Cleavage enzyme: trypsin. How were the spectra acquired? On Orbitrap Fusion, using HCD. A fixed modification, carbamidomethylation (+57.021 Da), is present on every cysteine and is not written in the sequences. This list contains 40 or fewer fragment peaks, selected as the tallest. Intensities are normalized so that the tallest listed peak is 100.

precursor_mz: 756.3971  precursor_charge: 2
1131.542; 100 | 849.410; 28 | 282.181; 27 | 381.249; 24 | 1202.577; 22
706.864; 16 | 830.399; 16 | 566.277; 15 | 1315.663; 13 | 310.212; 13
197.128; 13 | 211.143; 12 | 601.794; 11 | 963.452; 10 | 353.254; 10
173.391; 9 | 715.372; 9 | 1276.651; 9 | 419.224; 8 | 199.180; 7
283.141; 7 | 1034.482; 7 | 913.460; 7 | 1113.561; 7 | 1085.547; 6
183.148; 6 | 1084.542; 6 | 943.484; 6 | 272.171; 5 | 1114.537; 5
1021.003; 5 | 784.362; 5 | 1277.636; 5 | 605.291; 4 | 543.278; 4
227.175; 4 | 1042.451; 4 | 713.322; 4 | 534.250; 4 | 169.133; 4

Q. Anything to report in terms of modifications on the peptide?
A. None to report.

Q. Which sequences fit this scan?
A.
* VPLAPANPFADANSK, 99%

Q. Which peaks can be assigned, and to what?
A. 169.133: a2, 183.148: int(PL-28), 197.128: b2, 211.143: int(PL), 282.181: int(PLA), 283.141: int(PAN), 310.212: b3, 353.254: a4, 381.249: b4, 419.224: y4, 534.250: y5, 566.277: y11^2, 601.794: y12^2, 605.291: y6, 706.864: y14^2, 849.410: y8, 963.452: y9, 1034.482: y10, 1131.542: y11, 1202.577: y12, 1315.663: y13

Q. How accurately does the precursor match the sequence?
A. The calculated m/z is 756.3963, so the error is +1.1 ppm.

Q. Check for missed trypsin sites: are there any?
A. It has none.

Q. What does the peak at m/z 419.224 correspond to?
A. The identity of the m/z 419.224 peak is y4: the last 4 residues (ANSK), charge 1+.

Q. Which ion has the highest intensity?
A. m/z 1131.542 represents y11, namely the last 11 residues (PANPFADANSK), charge 1+.